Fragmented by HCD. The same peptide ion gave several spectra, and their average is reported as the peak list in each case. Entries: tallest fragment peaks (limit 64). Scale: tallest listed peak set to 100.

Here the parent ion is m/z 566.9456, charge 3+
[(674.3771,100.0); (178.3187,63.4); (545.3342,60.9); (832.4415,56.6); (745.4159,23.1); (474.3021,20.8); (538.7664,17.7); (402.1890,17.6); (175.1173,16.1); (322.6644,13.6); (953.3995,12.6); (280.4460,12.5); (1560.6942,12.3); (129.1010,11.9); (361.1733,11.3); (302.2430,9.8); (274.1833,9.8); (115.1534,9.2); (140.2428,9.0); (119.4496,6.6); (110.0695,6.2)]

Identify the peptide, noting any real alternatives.
LKM(ox)M(ox)SPM(ox)SAEATVVR - confident

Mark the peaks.
y(1) +R 175.1173; y(2) +V 274.1833; y(4) +TV 474.3021; y(5) +A 545.3342; y(6) +E 674.3771; y(7) +A 745.4159; y(8) +S 832.4415; y(10)++ +PM(ox) 538.7664

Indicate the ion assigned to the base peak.
You are looking at y(6) at m/z 674.3771, which corresponds to the last 6 residues (EATVVR), charge 1+.

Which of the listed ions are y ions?
y1, y2, y4, y5, y6, y7, y8 and y10.

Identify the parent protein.
Lon protease (lon, P0A9M0), residues 278 to 292.

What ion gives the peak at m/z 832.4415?
m/z 832.4415 is labelled y(8), which refers to the last 8 residues (SAEATVVR), charge 1+.